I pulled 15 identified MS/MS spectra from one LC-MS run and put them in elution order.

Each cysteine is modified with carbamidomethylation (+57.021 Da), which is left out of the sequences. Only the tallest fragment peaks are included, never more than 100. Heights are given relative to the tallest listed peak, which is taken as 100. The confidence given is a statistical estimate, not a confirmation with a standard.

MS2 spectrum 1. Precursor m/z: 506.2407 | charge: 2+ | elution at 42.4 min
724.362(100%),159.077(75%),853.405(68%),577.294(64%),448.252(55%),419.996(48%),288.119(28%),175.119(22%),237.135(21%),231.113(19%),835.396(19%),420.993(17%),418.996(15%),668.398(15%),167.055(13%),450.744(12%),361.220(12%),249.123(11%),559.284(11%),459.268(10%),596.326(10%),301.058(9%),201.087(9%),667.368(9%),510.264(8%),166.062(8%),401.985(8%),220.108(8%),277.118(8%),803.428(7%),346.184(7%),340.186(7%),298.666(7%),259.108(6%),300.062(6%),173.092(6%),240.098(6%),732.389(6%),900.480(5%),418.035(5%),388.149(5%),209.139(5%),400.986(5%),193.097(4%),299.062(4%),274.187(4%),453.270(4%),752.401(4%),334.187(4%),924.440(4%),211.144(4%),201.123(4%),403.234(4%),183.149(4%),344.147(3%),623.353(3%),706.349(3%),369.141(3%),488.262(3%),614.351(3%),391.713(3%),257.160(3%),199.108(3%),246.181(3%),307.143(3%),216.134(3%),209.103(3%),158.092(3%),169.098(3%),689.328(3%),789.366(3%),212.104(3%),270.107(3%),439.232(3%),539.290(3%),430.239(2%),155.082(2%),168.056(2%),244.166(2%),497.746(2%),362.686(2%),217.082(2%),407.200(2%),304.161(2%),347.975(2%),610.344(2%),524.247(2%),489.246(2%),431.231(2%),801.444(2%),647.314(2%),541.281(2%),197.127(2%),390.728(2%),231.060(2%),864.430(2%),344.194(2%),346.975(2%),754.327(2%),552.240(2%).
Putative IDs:
1. SAEFESSVR: 99%
Fragment annotation:
y6	724.362
b2	159.077
y7	853.405
y5	577.294
y4	448.252
b3	288.119
y1	175.119
y7-H2O	835.396
y3	361.220
int. EF-CO	249.123
y5-H2O	559.284
int. AE	201.087
int. EF	277.118
int. EF-H2O	259.108
int. AE-CO	173.092
y2	274.187
y8	924.440
y6-H2O	706.349
y2-NH3	257.160
y1-NH3	158.092
b3-H2O	270.107
y4-H2O	430.239
y6^2+	362.686
int. ES	217.082
y3-NH3	344.194

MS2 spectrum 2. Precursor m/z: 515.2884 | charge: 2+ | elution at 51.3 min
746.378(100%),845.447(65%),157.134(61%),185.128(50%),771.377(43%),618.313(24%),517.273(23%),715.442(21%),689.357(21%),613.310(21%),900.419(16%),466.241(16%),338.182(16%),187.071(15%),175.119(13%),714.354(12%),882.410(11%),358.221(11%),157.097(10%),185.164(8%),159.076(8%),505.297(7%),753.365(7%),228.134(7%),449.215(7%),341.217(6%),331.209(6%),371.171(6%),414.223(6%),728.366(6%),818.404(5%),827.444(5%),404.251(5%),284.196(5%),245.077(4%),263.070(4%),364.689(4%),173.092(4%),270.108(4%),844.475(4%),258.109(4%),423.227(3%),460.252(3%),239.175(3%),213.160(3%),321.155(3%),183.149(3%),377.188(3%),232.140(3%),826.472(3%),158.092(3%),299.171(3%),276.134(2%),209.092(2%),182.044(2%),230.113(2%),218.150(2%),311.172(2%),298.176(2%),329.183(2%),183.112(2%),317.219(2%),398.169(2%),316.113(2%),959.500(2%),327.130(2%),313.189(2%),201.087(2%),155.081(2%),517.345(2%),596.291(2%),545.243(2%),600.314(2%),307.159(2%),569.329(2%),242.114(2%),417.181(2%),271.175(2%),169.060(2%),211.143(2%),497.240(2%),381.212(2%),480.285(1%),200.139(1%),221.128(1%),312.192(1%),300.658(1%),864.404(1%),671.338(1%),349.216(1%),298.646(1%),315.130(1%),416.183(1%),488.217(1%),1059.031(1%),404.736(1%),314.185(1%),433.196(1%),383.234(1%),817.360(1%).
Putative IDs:
1. AIVGATGEVGR: 99%
Fragment annotation:
y8	746.378
y9	845.447
a2	157.134
b2	185.128
y5	517.273
y7	689.357
int. GE	187.071
y1	175.119
int. VG	157.097
int. IV-CO	185.164
int. TG	159.076
int. VGA	228.134
b4	341.217
y3	331.209
y9-H2O^2+	414.223
y8-H2O	728.366
y9-H2O	827.444
b3	284.196
y8-H2O^2+	364.689
int. AT	173.092
y9^2+	423.227
y4	460.252
int. IV	213.160
y2	232.140
y1-NH3	158.092
int. GAT	230.113
int. VGAT	329.183
int. AT-H2O	155.081
y6-H2O	600.314
int. GE-H2O	169.060
y6-H2O^2+	300.658
y3-NH3	314.185

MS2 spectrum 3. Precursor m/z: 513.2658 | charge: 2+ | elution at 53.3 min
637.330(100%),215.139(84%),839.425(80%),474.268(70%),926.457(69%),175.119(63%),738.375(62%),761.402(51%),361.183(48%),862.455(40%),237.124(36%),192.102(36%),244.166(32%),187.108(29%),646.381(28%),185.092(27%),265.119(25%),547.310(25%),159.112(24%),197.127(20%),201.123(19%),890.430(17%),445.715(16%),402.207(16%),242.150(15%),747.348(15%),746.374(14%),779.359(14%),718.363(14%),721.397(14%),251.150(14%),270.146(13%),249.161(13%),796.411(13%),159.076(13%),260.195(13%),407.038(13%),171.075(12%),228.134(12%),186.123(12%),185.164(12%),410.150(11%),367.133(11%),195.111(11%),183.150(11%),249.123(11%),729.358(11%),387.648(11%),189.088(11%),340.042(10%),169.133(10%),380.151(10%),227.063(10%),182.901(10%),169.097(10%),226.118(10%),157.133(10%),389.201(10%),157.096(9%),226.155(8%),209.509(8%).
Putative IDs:
1. VSTTYLADR: 99%
Fragment annotation:
y5	637.330
y7	839.425
y4	474.268
y8	926.457
y1	175.119
y6	738.375
y3	361.183
int. TY-CO	237.124
b2	187.108
int. TY	265.119
a2	159.112
b3-H2O	270.146
int. ST-H2O	171.075
int. ST	189.088
b2-H2O	169.097
b4	389.201

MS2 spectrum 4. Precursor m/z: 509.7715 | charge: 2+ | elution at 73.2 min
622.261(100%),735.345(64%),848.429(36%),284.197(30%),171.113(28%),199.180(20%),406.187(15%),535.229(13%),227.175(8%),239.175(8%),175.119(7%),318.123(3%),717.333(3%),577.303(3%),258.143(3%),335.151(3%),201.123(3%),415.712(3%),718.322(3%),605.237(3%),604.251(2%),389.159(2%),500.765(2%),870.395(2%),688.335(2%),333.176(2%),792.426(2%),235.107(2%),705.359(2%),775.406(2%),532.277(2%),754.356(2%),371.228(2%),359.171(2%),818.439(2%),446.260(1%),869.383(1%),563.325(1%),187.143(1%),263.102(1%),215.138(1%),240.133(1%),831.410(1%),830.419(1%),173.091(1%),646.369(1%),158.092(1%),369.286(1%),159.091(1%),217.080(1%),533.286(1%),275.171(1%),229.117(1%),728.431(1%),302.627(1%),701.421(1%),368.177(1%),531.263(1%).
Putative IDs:
1. GILLSEACR: 99%
Fragment annotation:
y5	622.261
y6	735.345
y7	848.429
b3	284.197
b2	171.113
int. IL-CO	199.180
y3	406.187
y4	535.229
int. IL	227.175
y1	175.119
y2-NH3	318.123
y6-H2O	717.333
y2	335.151
int. LS	201.123
y7-H2O^2+	415.712
y6-NH3	718.322
y5-NH3	605.237
y5-H2O	604.251
y3-NH3	389.159
prec-H2O^2+	500.765
y6-H2O^2+	359.171
y7-NH3	831.410
y7-H2O	830.419
y1-NH3	158.092
int. SE	217.080
y5-H2O^2+	302.627
y6^2+	368.177

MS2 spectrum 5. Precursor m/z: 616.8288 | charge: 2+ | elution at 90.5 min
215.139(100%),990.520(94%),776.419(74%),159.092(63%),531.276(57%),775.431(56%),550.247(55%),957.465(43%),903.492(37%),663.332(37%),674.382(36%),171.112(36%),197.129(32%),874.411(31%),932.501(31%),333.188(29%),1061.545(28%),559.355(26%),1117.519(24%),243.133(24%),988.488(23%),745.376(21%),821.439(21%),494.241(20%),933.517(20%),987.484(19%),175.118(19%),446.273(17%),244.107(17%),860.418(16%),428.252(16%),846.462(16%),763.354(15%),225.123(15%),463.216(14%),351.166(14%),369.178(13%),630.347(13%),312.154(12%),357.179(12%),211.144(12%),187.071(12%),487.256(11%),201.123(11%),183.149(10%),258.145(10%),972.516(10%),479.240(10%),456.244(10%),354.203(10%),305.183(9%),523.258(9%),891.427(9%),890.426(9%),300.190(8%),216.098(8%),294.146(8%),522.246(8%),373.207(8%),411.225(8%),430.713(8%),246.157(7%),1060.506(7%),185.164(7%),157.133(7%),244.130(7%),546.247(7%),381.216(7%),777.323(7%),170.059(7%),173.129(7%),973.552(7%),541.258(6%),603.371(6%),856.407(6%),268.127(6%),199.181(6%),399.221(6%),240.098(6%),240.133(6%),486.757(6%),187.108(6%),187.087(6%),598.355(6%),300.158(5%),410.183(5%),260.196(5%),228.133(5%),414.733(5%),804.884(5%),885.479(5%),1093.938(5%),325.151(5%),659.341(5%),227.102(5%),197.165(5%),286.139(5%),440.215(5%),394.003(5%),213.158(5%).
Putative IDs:
1. ELSGATDLISAR: 99%
Fragment annotation:
a2	215.139
y10	990.520
y7	775.431
y9	903.492
y6	674.382
y3	333.188
y5	559.355
b2	243.133
b10 13C	988.488
b10	987.484
y1	175.118
y4	446.273
y8	846.462
b2-H2O	225.123
b4-H2O	369.178
b3-H2O	312.154
y10-NH3^2+	487.256
int. LSG	258.145
y10-H2O	972.516
int. SGA	216.098
y2	246.157
b6-H2O	541.258
int. LSG-H2O	240.133
y10-H2O^2+	486.757
y8-H2O^2+	414.733
y9-H2O	885.479
b5-H2O	440.215

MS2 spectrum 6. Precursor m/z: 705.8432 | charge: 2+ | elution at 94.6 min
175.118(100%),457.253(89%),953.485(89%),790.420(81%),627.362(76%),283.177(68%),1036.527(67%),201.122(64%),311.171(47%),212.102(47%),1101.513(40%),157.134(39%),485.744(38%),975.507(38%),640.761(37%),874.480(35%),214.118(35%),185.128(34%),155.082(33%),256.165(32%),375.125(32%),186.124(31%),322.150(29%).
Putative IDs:
1. PGGVM(ox)YYGIPNAR: 99%
Fragment annotation:
y1	175.118
y4	457.253
y8	953.485
y7	790.420
y6	627.362
a4	283.177
y9-CH4SO	1036.527
b4	311.171
b3	212.102
int. GGV	214.118
b2	155.082

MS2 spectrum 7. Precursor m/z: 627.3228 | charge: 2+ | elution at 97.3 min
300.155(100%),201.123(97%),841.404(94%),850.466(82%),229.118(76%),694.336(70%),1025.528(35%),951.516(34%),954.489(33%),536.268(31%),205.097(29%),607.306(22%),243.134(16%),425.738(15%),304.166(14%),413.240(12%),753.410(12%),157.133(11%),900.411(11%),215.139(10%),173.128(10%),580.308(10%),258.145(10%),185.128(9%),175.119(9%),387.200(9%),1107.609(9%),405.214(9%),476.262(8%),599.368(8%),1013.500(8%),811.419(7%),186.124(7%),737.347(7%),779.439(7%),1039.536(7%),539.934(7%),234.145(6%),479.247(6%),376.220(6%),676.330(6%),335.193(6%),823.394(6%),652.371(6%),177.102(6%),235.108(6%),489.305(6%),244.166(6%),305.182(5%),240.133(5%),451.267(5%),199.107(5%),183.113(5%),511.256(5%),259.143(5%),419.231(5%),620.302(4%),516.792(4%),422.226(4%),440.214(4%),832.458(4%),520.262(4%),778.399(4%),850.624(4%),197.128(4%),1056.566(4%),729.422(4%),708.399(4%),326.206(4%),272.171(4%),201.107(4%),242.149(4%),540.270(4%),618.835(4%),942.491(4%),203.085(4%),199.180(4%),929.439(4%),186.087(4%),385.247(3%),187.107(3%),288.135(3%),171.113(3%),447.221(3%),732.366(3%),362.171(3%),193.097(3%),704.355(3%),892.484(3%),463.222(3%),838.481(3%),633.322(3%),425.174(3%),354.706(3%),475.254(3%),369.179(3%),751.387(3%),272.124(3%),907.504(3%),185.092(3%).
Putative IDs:
1. DIALFSAGGSTSK: 99%
Fragment annotation:
b3	300.155
a2	201.123
y9	841.404
b2	229.118
y8	694.336
y11	1025.528
y10	954.489
y6	536.268
y7	607.306
b4	413.240
int. IA-CO	157.133
int. IA	185.128
y2	234.145
y5	479.247
y8-H2O	676.330
y3	335.193
y9-H2O	823.394
int. FS	235.108
int. ALFS	419.231
y4	422.226
int. AGG	186.087
a4	385.247

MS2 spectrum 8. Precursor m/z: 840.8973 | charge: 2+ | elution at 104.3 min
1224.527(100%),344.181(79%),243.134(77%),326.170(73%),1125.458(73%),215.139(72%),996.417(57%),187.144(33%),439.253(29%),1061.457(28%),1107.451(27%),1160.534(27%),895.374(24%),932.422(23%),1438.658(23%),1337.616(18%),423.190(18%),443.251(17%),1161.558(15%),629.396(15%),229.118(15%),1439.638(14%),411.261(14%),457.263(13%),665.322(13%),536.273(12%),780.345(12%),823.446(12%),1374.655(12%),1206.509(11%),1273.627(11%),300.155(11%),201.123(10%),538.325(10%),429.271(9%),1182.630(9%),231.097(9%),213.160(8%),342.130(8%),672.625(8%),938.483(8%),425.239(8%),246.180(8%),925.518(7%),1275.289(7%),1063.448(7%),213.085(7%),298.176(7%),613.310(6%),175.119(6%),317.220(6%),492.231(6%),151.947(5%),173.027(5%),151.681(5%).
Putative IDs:
1. IETIVETDDELM(ox)EK: 99%
Fragment annotation:
y10	1224.527
b3	344.181
b2	243.134
b3-H2O	326.170
y9	1125.458
a2	215.139
y8	996.417
b4-H2O	439.253
y9-CH4SO	1061.457
y9-H2O	1107.451
y10-CH4SO	1160.534
y7	895.374
y8-CH4SO	932.422
y12	1438.658
y11	1337.616
y3	423.190
int. ETIV	443.251
int. VE	229.118
b4	457.263
y5	665.322
y4	536.273
y6	780.345
y12-CH4SO	1374.655
y10-H2O	1206.509
int. VE-CO	201.123
b5-H2O	538.325
a4	429.271
int. ET	231.097
int. IV	213.160
int. ET-H2O	213.085

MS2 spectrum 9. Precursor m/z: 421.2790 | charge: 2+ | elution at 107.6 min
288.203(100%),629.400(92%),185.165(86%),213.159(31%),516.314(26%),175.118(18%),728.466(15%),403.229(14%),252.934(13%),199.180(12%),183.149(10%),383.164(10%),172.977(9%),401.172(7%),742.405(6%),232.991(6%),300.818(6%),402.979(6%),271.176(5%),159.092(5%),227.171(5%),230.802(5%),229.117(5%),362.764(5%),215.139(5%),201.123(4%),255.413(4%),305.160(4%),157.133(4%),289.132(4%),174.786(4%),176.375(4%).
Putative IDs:
1. LVIIDLR: 99%
Fragment annotation:
y2	288.203
y5	629.400
a2	185.165
b2	213.159
y4	516.314
y1	175.118
y6	728.466
y3	403.229
y2-NH3	271.176
int. ID	229.117
int. ID-CO	201.123

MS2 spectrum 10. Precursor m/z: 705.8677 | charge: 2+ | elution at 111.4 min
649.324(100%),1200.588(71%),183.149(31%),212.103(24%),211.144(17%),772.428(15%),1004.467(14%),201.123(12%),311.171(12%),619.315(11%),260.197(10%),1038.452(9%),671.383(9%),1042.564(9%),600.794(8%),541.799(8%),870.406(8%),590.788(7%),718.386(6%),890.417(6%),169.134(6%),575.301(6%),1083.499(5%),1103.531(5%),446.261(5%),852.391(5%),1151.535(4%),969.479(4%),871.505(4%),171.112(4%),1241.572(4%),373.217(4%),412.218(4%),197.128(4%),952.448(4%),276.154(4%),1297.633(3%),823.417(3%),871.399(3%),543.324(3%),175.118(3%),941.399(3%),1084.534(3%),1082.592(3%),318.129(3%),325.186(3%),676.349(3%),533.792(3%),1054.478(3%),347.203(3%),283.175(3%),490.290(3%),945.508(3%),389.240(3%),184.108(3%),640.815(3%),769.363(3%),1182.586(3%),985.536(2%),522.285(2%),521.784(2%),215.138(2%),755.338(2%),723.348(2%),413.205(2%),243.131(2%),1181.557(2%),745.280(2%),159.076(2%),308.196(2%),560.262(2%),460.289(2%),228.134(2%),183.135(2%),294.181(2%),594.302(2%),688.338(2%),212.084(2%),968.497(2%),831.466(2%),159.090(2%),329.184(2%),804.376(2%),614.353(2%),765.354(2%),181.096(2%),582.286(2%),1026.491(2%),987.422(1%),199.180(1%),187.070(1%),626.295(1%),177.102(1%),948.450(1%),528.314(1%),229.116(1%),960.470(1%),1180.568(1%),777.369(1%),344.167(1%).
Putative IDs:
1. LPPVNWEEGELK: 99%
Fragment annotation:
y11^2+	649.324
y10	1200.588
a2	183.149
b2	211.144
y8	1004.467
int. PVN	311.171
y2	260.197
y10^2+	600.794
y7	890.417
int. PV-CO	169.134
y5	575.301
y9	1103.531
y4	446.261
b10	1151.535
int. PV	197.128
y11	1297.633
y3	389.240
y11-NH3^2+	640.815
y10-H2O	1182.586
int. EL-CO	215.138
int. PVNWEE	755.338
int. PPVNWE	723.348
int. EL	243.131
int. EG-CO	159.076
b3	308.196
int. PPV	294.181
int. PPVNW	594.302
W immonium	159.090
int. EG	187.070
int. PVNWE	626.295
b8-NH3	948.450
y6-NH3^2+	344.167

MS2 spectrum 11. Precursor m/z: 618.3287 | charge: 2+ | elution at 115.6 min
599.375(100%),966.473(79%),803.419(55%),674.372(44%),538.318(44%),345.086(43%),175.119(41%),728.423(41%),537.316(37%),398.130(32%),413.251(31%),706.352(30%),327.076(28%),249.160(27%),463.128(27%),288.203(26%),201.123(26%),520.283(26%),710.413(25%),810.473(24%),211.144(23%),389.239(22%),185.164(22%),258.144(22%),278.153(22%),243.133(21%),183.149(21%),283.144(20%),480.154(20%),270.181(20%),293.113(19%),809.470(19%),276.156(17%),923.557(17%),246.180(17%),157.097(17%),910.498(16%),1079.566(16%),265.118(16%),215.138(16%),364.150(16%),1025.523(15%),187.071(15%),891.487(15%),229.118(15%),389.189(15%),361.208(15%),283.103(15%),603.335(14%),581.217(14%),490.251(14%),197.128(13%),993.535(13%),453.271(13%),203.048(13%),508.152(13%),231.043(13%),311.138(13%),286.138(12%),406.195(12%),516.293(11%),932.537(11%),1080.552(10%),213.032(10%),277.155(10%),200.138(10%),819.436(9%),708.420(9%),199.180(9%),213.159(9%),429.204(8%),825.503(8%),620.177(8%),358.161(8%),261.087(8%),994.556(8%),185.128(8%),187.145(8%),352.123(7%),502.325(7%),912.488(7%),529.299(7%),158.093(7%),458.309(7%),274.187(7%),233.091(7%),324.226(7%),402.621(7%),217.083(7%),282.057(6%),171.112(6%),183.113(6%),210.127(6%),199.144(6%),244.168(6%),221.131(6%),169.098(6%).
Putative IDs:
1. GVIYEAIEDVK: 99%
Fragment annotation:
y8	966.473
y7	803.419
y6	674.372
b3	270.181
y2	246.180
b2	157.097
y9	1079.566
y3	361.208
y5	603.335
y4	490.251

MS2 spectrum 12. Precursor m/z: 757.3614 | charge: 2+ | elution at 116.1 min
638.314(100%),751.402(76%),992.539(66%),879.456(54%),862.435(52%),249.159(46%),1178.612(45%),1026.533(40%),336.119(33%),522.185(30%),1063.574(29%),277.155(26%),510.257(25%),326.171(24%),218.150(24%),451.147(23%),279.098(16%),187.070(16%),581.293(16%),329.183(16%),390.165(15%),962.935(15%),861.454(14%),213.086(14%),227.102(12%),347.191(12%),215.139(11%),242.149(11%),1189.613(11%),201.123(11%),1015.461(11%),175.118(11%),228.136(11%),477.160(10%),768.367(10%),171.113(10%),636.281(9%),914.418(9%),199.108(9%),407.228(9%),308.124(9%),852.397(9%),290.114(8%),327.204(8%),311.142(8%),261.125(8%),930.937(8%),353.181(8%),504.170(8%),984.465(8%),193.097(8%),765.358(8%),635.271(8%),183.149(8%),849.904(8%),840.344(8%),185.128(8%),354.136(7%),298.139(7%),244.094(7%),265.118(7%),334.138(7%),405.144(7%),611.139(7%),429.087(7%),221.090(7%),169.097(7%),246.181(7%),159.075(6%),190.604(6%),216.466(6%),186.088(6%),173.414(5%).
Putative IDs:
1. DGYN(deam)ALQIGAYEAK: 99%
Fragment annotation:
y6	638.314
y7	751.402
y9	992.539
y8	879.456
y8-NH3	862.435
y11	1178.612
b3	336.119
b5	522.185
y10	1063.574
y4	510.257
y2	218.150
b4	451.147
int. YN(deam)	279.098
int. N(deam)A	187.070
y5	581.293
y3-H2O	329.183
y8-H2O	861.454
y3	347.191
int. LQ	242.149
y2-NH3	201.123
int. IG	171.113
a3	308.124
b5-H2O	504.170
b6	635.271
int. AL	185.128

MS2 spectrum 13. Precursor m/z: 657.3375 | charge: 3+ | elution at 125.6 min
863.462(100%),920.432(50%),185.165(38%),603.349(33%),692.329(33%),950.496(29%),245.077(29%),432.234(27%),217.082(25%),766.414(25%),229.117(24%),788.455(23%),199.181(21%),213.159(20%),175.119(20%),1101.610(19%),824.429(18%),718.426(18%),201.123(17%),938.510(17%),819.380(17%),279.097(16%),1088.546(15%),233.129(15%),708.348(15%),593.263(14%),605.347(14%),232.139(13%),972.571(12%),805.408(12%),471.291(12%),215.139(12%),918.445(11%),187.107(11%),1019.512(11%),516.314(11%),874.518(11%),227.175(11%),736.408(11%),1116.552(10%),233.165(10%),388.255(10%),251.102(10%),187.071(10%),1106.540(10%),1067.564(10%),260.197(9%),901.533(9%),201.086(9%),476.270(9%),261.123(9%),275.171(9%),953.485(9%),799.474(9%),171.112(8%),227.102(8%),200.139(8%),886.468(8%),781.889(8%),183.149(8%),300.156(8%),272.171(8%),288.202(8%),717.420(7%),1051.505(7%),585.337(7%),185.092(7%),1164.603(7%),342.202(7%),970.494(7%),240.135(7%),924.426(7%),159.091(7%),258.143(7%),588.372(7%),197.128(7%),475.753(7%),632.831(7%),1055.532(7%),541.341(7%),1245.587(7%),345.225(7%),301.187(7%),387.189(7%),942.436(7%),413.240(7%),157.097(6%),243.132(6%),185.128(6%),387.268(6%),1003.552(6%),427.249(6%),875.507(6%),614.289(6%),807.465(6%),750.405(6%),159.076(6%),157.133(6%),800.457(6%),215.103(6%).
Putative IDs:
1. KEDGYVIDVSPYSEVLR as its M+1 isotope: 99%
Fragment annotation:
y7	863.462
b8	920.432
y5	603.349
b6	692.329
y8	950.496
y7^2+	432.234
y6	766.414
y1	175.119
b10-H2O	1088.546
b5	593.263
b7	805.408
b9	1019.512
y4	516.314
b10	1106.540
y2	288.202
y5-H2O	585.337
y10	1164.603
int. EVL	342.202
b2-H2O	240.135
b2	258.143
y8^2+	475.753
y3	387.268

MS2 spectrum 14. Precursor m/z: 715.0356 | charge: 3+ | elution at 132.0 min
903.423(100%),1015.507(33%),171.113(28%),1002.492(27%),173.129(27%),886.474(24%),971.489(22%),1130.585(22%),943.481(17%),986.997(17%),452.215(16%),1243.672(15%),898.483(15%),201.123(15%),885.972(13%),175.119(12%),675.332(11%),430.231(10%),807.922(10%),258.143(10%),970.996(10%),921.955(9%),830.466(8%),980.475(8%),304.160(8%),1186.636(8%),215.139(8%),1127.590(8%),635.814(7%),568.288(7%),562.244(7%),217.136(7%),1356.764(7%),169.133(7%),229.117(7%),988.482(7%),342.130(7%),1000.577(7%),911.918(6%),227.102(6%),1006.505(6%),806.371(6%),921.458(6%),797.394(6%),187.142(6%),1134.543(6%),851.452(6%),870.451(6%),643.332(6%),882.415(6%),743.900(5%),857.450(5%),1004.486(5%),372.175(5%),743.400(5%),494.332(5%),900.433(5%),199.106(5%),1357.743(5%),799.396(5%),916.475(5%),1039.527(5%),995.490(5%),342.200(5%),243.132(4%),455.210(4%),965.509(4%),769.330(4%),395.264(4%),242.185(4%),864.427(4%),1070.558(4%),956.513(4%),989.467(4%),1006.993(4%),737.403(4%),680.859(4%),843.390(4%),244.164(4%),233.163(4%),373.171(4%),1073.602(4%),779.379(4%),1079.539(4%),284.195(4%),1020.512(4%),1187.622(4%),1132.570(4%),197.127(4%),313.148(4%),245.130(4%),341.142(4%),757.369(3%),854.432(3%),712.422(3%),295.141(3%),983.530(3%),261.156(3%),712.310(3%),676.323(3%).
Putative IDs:
1. LGSN(deam)GVEEIIKVPMIEEER: 99%
Fragment annotation:
y7	903.423
y18^2+	1015.507
b2	171.113
y8	1002.492
y15^2+ 13C	886.474
y9	1130.585
y16^2+	943.481
y17^2+	986.997
y7^2+	452.215
y10	1243.672
int. VE-CO	201.123
y15^2+	885.972
y1	175.119
y5	675.332
y13^2+	807.922
b3	258.143
y2	304.160
int. EI-CO	215.139
y4	562.244
int. MI-CO	217.136
y11	1356.764
int. VP-CO	169.133
int. VE	229.117
y18-H2O^2+	1006.505
y6	806.371
b9-H2O	882.415
y12^2+ 13C	743.900
y14^2+	857.450
int. EEI	372.175
y12^2+	743.400
b9	900.433
int. EI	243.132
b8-H2O	769.330
int. IK	242.185
y18-NH3^2+	1006.993
b4	373.171
int. VP	197.127
int. MI	245.130

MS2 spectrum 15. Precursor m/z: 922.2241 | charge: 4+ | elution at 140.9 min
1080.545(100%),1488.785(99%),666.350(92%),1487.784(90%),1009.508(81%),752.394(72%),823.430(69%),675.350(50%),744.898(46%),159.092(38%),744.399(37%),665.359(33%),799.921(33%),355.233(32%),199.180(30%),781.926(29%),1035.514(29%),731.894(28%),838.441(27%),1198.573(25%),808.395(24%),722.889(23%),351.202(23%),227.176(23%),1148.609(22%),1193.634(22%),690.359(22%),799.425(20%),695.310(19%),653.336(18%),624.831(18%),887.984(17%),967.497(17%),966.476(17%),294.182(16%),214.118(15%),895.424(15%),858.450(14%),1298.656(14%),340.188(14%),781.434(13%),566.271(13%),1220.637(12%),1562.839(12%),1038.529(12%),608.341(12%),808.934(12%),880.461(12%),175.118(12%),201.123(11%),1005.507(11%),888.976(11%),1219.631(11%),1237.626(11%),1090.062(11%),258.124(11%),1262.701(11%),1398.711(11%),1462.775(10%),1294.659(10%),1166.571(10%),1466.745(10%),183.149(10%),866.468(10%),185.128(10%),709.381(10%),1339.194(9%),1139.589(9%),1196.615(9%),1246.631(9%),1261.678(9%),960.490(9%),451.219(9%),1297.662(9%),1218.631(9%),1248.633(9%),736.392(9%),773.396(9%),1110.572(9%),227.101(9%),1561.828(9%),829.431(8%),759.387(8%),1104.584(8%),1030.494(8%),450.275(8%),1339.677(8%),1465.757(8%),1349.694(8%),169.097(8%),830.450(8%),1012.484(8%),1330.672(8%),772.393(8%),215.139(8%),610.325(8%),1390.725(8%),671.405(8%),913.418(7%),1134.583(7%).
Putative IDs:
1. AIVHIHTTFNNTIVNVTDTQGNTIAWASGGTVGFK as its M+1 isotope: 98%
Fragment annotation:
y11	1080.545
b12-H2O^2+	666.350
y10	1009.508
y8	752.394
y9	823.430
b12^2+	675.350
W immonium	159.092
y7	665.359
b13^2+	731.894
b15^2+	838.441
b13-H2O^2+	722.889
y3	351.202
y12	1193.634
b11^2+	624.831
b16^2+	887.984
y2	294.182
int. VN	214.118
b14^2+	781.434
b14 13C	1562.839
y6	608.341
int. VT	201.123
y20^2+	1005.507
b23-H2O^2+	1237.626
int. AW	258.124
b13	1462.775
y13	1294.659
b2	185.128
b23^2+	1246.631
b11	1248.633
b20^2+	1110.572
b14	1561.828
b15-H2O^2+	829.431
y4	450.275
y15	1465.757
b12	1349.694
int. TI	215.139
y14-H2O	1390.725
b6	671.405

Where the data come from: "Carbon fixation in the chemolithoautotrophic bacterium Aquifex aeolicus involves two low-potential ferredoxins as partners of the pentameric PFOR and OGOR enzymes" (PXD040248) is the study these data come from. The sample under study is from Aquifex aeolicus. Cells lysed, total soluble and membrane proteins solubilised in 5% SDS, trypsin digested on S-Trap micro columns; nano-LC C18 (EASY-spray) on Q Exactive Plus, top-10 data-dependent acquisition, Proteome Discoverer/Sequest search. Recorded for this sample: strain: VF5; material: cells; medium: SME mineral medium with thiosulfate under H2/CO2; time: late exponential phase; extract: total protein extract (5% SDS), S-Trap digestion. The peptides result from digestion with trypsin. Acquired with HCD fragmentation.